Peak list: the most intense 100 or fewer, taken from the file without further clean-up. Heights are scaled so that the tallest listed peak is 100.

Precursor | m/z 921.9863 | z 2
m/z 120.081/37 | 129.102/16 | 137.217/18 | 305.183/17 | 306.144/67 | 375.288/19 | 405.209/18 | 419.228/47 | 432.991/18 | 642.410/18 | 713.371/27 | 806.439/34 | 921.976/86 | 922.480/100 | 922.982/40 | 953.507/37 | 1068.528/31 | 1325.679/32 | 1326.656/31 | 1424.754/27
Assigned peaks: y3 +GTK (305.183) | y8 (806.439) | y9 +F (953.507) | y10 +D (1068.528) | y12 +EK (1325.679) | y13 +V (1424.754) | b3 +SAF (306.144) | b4 +I (419.228) | y1-H2O (129.102) | immonium F (120.081)
Best candidate: SAFIVEKDFPGFSIGTK
Confidence in the match: 90%
Modifications: none; Formula: C87H131N19O25; Precursor error: +0.9 ppm; Share of listed intensity explained: 48%; Precursor neutral mass: 1841.958 Da; Termini: one end was not made by the enzyme; Residues the ladder does not order: S1-F3, E6-K7, P10-I14, G15-K17

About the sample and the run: Organism: Eubacterium maltosivorans. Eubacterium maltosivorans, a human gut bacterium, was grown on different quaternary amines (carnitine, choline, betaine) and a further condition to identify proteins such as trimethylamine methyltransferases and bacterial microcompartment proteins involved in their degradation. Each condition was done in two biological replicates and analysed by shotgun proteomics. Sample conditions: material: cells; medium: basal medium with 2.5 g/L peptone and 2.5 g/L yeast extract; time: late exponential phase. The proteins had been digested by trypsin. Tandem mass spectra were obtained on Orbitrap Exploris 480 by means of HCD fragmentation.